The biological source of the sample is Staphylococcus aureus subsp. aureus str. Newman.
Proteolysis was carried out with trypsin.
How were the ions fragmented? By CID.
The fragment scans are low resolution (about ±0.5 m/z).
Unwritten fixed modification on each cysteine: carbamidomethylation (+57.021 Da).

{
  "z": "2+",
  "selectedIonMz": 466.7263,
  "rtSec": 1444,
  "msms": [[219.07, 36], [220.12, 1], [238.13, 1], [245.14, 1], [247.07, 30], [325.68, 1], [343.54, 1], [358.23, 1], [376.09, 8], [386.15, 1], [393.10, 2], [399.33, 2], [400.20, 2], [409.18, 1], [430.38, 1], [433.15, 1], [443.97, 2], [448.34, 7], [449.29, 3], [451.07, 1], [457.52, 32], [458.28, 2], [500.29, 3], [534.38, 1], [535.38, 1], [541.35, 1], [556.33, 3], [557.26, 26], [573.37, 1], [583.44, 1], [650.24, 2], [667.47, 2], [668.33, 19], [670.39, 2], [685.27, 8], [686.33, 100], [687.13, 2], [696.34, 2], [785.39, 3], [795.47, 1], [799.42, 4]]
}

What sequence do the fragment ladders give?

Precursor (2+) at m/z 466.7263: neutral mass 931.438 Da.

Reading from the C-terminal end, the y series starts at water plus a proton (19.018):
y 399.33: +380.31 = a gap that this step does not resolve
y 500.29: +100.96 = T
y 557.26: +56.97 = G
y 686.33: +129.07 = E
y 785.39: +99.06 = V
From the last y ion to the intact peptide (MH+): 147.06 = F

b-ion ladder, read starting at the N-terminus, from a single proton (1.007):
b2 247.07: +246.06 = a gap consistent with D + M, or F + V, or M(+15.99) + V
b3 376.09: +129.02 = E
b 799.42: +423.33 = a gap that this step does not resolve
Beyond the last b ion, up to the whole peptide (MH+, less water): 115.01 = D

Joining the ladders at b 799.42 and y 399.33: 265.30 = a gap consistent with H + K/Q

Sequence with mass gaps: FVEGT(265.30 Da)D.

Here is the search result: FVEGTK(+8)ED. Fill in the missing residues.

265.30 Da is K(+8)E, whose residues add up to 265.152.
The peptide's calculated mass is 931.438 Da.

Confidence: near certain, 99%
Fragment ions: 219.07: a2 | 247.07: b2 | 376.09: b3 | 393.10: y7^2 | 399.33: y3 | 457.52: parent-H2O^2 | 500.29: y4 | 557.26: y5 | 668.33: y6-H2O | 686.33: y6 | 785.39: y7 | 799.42: b7